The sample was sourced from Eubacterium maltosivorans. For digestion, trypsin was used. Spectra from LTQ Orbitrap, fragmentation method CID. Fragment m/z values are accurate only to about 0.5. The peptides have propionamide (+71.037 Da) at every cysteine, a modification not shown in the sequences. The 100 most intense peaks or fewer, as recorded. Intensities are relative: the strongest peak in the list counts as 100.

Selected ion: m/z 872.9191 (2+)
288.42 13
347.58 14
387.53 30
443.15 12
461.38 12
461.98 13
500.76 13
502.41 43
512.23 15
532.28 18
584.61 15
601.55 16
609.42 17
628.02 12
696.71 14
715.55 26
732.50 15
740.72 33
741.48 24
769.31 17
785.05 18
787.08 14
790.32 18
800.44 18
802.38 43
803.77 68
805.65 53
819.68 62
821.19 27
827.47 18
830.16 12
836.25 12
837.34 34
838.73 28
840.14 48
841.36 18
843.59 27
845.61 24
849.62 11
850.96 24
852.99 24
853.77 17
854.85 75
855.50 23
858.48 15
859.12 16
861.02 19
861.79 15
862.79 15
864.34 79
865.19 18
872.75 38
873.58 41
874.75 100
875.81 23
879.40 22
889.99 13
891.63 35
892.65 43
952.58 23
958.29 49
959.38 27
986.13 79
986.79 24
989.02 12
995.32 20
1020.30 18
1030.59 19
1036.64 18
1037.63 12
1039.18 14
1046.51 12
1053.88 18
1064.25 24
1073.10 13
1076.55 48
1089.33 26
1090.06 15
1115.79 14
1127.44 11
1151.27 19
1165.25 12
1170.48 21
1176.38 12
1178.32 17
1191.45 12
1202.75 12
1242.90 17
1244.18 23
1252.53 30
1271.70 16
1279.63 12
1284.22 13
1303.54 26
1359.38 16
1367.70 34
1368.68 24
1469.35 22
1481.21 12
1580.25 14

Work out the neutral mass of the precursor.
1743.824 Da, obtained as 2 × (m/z − 1.00728).

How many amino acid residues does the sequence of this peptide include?
14 residues in total.

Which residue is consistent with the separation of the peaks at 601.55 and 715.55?
Gap of 114.00 observed, consistent with residue mass 114.04 for asparagine (N).

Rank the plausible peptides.
TYLDYMNENVDVLR
Match confidence: 99%

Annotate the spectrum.
288.42 y2; 387.53 y3; 502.41 y4; 601.55 y5; 715.55 y6; 958.29 y8; 1089.33 y9; 1252.53 y10; 1367.70 y11; 1030.59 b8; 827.47 y7-NH3; 769.31 b6-H2O; 1127.44 b9-NH3; 864.34 parent-H2O 2+; 959.38 y8 isotope; 1368.68 y11 isotope

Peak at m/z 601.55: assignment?
What appears at m/z 601.55 is y5, namely the last 5 residues (VDVLR), charge 1+.

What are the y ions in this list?
y2, y3, y4, y5, y6, y8, y9, y10 and y11.